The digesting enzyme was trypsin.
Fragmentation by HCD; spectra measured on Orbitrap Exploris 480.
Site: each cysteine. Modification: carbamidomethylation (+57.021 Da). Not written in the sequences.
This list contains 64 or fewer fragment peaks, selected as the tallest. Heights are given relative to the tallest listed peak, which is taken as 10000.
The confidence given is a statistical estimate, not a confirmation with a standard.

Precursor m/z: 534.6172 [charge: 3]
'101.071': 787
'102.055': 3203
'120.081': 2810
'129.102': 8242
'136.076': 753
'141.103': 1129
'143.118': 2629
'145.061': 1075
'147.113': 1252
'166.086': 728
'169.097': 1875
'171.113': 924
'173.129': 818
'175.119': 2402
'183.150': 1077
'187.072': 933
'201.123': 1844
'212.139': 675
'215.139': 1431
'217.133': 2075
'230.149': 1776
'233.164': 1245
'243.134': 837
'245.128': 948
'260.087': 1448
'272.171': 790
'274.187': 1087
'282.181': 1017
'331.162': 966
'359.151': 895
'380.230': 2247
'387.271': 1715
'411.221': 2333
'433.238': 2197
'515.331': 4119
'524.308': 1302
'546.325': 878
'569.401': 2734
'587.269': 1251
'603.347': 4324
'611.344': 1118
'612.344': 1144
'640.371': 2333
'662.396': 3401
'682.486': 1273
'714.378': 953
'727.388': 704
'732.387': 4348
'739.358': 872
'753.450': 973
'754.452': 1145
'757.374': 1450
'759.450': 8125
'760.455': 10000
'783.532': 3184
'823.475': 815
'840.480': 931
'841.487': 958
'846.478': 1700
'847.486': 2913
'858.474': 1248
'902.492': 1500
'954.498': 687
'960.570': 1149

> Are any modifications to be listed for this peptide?
None.

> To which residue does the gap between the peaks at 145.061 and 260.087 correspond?
The residue mass of aspartate (D) is 115.027, which matches the gap of 115.026.

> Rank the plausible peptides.
SGDVVELGIEGLGTQK
Match confidence: almost certain

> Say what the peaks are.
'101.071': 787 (imm(Q))
'102.055': 3203 (imm(E))
'120.081': 2810 (none)
'129.102': 8242 (y1-H2O)
'136.076': 753 (none)
'141.103': 1129 (none)
'143.118': 2629 (none)
'145.061': 1075 (b2)
'147.113': 1252 (y1)
'166.086': 728 (none)
'169.097': 1875 (none)
'171.113': 924 (none)
'173.129': 818 (none)
'175.119': 2402 (none)
'183.150': 1077 (none)
'187.072': 933 (none)
'201.123': 1844 (none)
'212.139': 675 (none)
'215.139': 1431 (none)
'217.133': 2075 (none)
'230.149': 1776 (none)
'233.164': 1245 (none)
'243.134': 837 (none)
'245.128': 948 (none)
'260.087': 1448 (b3)
'272.171': 790 (none)
'274.187': 1087 (none)
'282.181': 1017 (none)
'331.162': 966 (a4)
'359.151': 895 (b4)
'380.230': 2247 (none)
'387.271': 1715 (none)
'411.221': 2333 (none)
'433.238': 2197 (y4)
'515.331': 4119 (none)
'524.308': 1302 (none)
'546.325': 878 (y5)
'569.401': 2734 (none)
'587.269': 1251 (b6)
'603.347': 4324 (y6)
'611.344': 1118 (none)
'612.344': 1144 (none)
'640.371': 2333 (none)
'662.396': 3401 (none)
'682.486': 1273 (none)
'714.378': 953 (y7-H2O)
'727.388': 704 (none)
'732.387': 4348 (y7)
'739.358': 872 (b8-H2O)
'753.450': 973 (none)
'754.452': 1145 (none)
'757.374': 1450 (b8)
'759.450': 8125 (none)
'760.455': 10000 (none)
'783.532': 3184 (none)
'823.475': 815 (none)
'840.480': 931 (none)
'841.487': 958 (none)
'846.478': 1700 (none)
'847.486': 2913 (none)
'858.474': 1248 (none)
'902.492': 1500 (y9)
'954.498': 687 (none)
'960.570': 1149 (none)
Another precursor seems to contribute: TKPALELSPFQLVR (3+, m/z 533.65): y1 175.119, b2 230.149, y2 274.187, y3 387.271, y4 515.331, b6 640.371, y5 662.396, b7 753.450, y6 759.450, b8 840.480, y7 846.478